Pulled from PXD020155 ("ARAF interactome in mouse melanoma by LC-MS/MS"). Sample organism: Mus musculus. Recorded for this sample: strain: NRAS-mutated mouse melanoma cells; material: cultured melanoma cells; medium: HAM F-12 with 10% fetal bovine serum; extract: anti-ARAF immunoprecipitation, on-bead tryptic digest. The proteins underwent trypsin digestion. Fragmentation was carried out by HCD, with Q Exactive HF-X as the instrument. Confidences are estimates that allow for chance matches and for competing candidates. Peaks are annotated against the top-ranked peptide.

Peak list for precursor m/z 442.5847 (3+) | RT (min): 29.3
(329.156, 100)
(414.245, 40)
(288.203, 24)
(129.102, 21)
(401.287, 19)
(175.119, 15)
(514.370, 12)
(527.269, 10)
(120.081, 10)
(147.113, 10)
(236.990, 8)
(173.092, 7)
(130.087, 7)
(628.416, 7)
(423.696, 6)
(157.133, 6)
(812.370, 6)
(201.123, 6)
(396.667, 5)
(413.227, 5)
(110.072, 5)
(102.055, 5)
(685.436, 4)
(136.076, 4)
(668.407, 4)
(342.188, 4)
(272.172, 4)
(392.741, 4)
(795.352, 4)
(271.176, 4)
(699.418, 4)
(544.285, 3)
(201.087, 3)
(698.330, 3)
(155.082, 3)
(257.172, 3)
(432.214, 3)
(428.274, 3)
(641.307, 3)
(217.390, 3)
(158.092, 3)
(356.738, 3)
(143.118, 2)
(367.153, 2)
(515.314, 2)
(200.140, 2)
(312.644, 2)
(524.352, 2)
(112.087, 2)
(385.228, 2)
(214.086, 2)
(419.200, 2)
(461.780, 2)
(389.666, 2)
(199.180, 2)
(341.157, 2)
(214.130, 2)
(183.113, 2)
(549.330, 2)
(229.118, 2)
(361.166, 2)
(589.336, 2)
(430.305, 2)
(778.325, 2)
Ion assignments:
288.203: y2
401.287: y3
175.119: y1
514.370: y4
527.269: b5
628.416: y5
812.370: b8
413.227: b4
685.436: y6
668.407: y6-NH3
342.188: b3
795.352: b8-NH3
271.176: y2-NH3
698.330: b7
641.307: b6
158.092: y1-NH3
312.644: b6-NH3++
112.087: immonium R-NH3
385.228: a4
341.157: b7-NH3++
Sequence: ARNANNGNLLLR
Est. probability: 0.99
Not ruled out: none in contention
Modifications: none
Elemental formula: C54H96N22O17
Theoretical neutral mass: 1324.7324 Da
Precursor mass error: -0.1 ppm
Order not shown by the fragments: A1-N3